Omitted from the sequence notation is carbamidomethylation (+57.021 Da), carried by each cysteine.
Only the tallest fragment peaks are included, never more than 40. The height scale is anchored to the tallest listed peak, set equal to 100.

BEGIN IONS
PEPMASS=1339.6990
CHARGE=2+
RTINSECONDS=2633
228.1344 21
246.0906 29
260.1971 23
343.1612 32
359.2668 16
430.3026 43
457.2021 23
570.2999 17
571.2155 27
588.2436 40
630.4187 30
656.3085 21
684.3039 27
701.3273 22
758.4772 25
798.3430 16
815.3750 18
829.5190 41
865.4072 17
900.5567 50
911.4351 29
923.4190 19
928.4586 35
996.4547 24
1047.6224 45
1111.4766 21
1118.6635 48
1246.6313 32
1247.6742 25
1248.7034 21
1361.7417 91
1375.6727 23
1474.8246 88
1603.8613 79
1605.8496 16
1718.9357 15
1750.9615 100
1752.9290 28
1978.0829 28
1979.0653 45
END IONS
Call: MNLNDINLFELNEAFAAQSLAVLK
Confidence: 0.40
Alternative assignments: MNLNDINLFELNEAFAAQSIAVLK [0.40]; MNINDINLFELNEAFAAQSIAVLK [0.20]
Leucine and isoleucine cannot be told apart here.
Identified fragments, assuming the first:
m/z 1750.9615: y16
m/z 1361.7417: y13
m/z 1474.8246: y14
m/z 1603.8613: y15
m/z 900.5567: y9
m/z 1118.6635: y11
m/z 1047.6224: y10
m/z 430.3026: y4
m/z 829.5190: y8
m/z 588.2436: b5
m/z 928.4586: b8
m/z 343.1612: int LND
m/z 630.4187: y6
m/z 246.0906: b2
m/z 911.4351: b8-NH3
m/z 1978.0829: y18
m/z 571.2155: b5-NH3
m/z 684.3039: b6-NH3
m/z 758.4772: y7
m/z 260.1971: y2
m/z 457.2021: int NLND
m/z 701.3273: b6
m/z 228.1344: int NL
m/z 815.3750: b7
m/z 359.2668: y3
m/z 798.3430: b7-NH3

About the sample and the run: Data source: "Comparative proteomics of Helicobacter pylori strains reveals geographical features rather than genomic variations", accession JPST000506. Recorded for this sample: organism: Helicobacter pylori. Enzyme used for proteolysis: trypsin.